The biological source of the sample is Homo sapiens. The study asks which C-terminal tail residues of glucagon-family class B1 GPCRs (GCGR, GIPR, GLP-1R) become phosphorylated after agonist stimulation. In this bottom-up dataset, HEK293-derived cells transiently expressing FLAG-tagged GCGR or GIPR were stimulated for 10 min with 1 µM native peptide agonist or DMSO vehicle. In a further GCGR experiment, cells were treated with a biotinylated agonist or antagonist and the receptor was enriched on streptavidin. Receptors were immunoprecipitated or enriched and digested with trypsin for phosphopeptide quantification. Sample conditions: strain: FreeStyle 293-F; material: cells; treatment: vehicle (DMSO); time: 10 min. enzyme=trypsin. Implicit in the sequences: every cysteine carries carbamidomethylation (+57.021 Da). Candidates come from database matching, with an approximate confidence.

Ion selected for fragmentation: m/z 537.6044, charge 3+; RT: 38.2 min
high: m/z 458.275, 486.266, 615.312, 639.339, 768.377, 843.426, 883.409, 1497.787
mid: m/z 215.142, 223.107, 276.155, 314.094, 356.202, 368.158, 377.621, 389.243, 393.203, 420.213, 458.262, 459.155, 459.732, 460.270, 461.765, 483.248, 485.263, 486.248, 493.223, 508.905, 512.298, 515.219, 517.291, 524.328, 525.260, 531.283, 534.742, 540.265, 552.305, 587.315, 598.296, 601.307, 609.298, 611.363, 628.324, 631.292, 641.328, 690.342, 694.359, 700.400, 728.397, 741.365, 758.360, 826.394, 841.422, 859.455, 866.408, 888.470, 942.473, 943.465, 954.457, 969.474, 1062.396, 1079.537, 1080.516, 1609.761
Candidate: SRLEELDESYIEK
How sure: 0.99
Formula: C69H111N17O27 | Matched intensity: 51% | Cleavages seen: 8 of 12 | Source protein: Exportin-6 (XPO6, Q96QU8) | Protein positions: 358-370 | Organism: Homo sapiens
Peak assignments:
y2	276.155
y3	389.243
a4	458.275
internal LEEL	485.263
b4	486.266
y4	552.305
a5	587.315
b5	615.312
y5	639.339
a6	700.400
b6	728.397
y6	768.377
b7-NH3	826.394
b7	843.426
y7	883.409
b8-H2O	954.457